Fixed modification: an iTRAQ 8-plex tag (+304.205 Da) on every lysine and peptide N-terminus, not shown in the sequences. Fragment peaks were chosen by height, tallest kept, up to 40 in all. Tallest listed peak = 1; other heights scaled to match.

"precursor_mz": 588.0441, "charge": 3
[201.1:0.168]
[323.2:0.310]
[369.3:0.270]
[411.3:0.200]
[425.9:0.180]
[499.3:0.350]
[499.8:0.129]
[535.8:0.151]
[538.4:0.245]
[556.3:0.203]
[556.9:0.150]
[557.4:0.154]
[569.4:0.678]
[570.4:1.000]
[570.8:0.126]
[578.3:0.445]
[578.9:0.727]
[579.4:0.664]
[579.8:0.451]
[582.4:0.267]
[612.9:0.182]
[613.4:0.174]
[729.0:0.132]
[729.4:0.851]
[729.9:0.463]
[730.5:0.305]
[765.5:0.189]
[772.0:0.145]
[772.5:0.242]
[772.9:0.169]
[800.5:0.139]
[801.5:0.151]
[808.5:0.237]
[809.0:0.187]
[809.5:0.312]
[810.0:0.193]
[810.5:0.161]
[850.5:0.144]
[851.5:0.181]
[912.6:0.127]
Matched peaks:
538.4 y2
765.5 y4
912.6 y5
369.3 b1^2
850.5 b2
425.9 b2^2
499.3 b3^2
556.3 b4^2
612.9 b5^2
582.4 precursor-18^3
Best hit: KLFNLSK (very likely)
Modified residues: only the fixed ones
Chemical formula: C61[13C]21H140N19[15N]3O19
Monoisotopic mass: 1761.1281 Da
Mass error: -10.0 ppm
Share of listed intensity explained: 19%
Bond coverage: 5 of 6
Residues whose order the peaks leave open: S6-K7

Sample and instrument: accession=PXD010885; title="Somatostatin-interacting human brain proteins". Source species: Homo sapiens. The sample: material: brain frontal lobe extract; clinical group: non-dementia postmortem; extract: streptavidin affinity capture eluate with biotinylated somatostatin peptide baits; mixed baits: SST28, SST14, SST14Δ7–10 control. The proteins underwent trypsin digestion. MS/MS on Orbitrap Fusion ETD, fragmentation by CID. Fragments were measured at unit resolution, so match them within 0.5 m/z.